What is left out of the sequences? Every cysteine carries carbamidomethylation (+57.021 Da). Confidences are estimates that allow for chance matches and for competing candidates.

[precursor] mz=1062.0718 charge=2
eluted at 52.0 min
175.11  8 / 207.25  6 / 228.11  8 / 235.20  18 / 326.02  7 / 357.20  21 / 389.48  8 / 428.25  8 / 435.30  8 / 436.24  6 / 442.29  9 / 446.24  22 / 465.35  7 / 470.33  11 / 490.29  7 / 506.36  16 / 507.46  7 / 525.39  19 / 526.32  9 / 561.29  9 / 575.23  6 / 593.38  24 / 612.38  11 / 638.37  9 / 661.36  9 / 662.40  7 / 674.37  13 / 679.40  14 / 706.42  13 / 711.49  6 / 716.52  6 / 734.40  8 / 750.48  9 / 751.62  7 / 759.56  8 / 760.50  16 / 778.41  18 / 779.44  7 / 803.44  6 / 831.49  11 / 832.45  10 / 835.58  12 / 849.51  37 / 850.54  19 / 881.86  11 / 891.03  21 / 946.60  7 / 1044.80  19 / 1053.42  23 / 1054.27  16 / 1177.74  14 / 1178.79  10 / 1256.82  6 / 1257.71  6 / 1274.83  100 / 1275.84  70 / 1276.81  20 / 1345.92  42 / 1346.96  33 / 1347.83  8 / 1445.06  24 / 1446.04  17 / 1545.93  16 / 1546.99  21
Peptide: GGTQPHTVAPPAGLQVSPPVGR (very likely)
Mods: none
Monoisotopic mass: 2122.1283 Da
Precursor error: +0.3 ppm
Share of listed intensity explained: 57%
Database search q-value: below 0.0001
Organism: Toxoplasma gondii
Stretches of unproven order: G1-H6, P11-Q15, P19-G21
Annotation: 1274.83: y13, 1275.84: y13 M+1, 1345.92: y14, 849.51: b9, 1346.96: y14 M+1, 1445.06: y15, 1053.42: p-18^2, 850.54: b9 M+1, 525.39: y5, 778.41: b8, 1446.04: y15 M+1, 1545.93: y16, 760.50: b8-18, 1177.74: y12, 679.40: b7, 831.49: b9-18, 612.38: y6, 1178.79: y12 M+1, 561.29: b6-17, 526.32: y5 M+1, 750.48: a8, 661.36: b7-18, 175.11: y1, 428.25: y4, 946.60: b10, 779.44: b8 M+1, 711.49: y7

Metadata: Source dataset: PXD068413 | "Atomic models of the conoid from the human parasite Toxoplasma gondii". The sample comes from Toxoplasma gondii. Protease for the digest: trypsin. Data acquired on Orbitrap Eclipse. Low-resolution MS/MS; allow 0.5 m/z on fragment masses.